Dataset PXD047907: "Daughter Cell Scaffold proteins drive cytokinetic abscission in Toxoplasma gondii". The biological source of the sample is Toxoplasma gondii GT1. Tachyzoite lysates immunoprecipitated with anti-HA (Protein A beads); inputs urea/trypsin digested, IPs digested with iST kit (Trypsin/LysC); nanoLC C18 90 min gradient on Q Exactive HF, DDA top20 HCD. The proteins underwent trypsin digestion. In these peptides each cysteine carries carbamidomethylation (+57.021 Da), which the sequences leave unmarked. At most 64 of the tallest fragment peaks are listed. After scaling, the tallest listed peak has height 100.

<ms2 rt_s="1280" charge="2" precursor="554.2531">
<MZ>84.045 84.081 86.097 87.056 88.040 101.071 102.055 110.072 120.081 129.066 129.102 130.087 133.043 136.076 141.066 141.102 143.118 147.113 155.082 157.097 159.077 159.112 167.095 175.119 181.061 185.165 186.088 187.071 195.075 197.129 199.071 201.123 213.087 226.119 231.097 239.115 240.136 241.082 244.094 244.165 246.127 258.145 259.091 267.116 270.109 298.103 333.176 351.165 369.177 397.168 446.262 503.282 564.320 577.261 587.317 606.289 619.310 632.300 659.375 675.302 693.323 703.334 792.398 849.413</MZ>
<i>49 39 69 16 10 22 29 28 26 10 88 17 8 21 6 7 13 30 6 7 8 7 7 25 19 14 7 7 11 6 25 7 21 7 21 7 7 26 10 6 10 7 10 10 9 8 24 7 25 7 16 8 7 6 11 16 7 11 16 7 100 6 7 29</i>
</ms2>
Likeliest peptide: EEGVSCLGEK (99%)
PTMs: only the fixed ones
Matched intensity: 54%
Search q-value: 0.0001
Source protein: WD domain, G-beta repeat-containing protein (TGGT1_243540, S7VMQ4)
Species: Toxoplasma gondii
Order taken from the database: G8-E9
Annotated peaks: Imm-E-18 (84.045), Imm-K-17 (84.081), Imm-L/I (86.097), a1 (102.055), y1-18 (129.102), y1-17 (130.087), Imm-C(cam) (133.043), y1 (147.113), a2 (231.097), b2-18 (241.082), y2-18 (258.145), b2 (259.091), b3-18 (298.103), y3 (333.176), b4-18 (397.168), y4 (446.262), y5 (606.289), y6 (693.323), y7 (792.398), y8 (849.413)